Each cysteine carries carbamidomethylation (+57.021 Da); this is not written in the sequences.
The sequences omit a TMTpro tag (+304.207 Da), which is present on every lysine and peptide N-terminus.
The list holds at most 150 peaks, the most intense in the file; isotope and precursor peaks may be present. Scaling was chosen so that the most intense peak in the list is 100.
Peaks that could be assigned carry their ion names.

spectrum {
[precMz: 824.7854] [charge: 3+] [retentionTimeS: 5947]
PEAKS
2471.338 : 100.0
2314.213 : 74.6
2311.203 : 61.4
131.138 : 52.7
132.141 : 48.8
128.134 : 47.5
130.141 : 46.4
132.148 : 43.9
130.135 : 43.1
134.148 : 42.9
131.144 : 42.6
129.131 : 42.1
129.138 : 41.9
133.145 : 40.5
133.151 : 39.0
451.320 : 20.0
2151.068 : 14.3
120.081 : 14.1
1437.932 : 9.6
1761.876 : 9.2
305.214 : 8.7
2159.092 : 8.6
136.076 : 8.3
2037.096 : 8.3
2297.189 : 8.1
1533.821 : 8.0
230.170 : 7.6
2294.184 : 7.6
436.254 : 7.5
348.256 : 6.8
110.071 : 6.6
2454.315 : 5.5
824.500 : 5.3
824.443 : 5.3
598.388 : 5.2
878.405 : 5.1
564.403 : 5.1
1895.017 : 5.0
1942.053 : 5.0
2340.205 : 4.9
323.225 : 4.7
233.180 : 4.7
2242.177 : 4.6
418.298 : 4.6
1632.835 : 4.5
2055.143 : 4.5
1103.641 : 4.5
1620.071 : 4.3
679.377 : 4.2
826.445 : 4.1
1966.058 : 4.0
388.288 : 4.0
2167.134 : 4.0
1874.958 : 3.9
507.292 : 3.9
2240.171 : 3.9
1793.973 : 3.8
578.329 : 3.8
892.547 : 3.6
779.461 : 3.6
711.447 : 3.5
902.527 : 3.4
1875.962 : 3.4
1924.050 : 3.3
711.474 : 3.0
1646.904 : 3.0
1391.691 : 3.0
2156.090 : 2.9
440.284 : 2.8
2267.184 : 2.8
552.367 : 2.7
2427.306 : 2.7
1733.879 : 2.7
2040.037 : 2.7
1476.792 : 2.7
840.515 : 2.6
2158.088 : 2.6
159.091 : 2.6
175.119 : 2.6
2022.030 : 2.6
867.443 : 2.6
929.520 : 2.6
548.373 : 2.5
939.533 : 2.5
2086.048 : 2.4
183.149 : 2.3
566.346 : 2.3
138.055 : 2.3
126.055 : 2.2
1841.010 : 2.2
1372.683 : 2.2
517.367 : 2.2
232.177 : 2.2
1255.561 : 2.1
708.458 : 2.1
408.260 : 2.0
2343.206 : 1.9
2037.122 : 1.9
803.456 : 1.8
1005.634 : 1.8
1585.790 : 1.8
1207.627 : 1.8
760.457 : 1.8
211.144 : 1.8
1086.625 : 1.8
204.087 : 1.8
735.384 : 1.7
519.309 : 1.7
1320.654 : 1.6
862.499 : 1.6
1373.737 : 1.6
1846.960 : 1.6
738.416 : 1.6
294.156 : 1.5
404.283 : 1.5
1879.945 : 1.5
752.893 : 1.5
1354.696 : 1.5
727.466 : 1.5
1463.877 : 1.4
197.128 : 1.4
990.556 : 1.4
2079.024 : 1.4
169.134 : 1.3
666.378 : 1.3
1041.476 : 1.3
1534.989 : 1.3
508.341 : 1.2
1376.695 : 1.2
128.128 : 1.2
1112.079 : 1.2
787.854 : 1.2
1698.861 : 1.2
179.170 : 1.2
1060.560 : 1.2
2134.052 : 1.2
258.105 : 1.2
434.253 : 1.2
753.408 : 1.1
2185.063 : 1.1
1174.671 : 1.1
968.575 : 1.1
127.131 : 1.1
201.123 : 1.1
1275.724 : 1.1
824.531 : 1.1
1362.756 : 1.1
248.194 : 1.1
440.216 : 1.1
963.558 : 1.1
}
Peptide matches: no reliable match

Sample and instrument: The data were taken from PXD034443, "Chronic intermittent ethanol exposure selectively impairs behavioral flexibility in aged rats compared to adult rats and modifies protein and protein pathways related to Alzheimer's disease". Species of origin: Rattus norvegicus. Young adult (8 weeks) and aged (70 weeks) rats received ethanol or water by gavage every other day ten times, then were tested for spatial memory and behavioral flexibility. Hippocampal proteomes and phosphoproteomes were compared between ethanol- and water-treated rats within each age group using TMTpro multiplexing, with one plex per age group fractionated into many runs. Proteolysis: trypsin. Measurements were performed with Q Exactive HF as the instrument.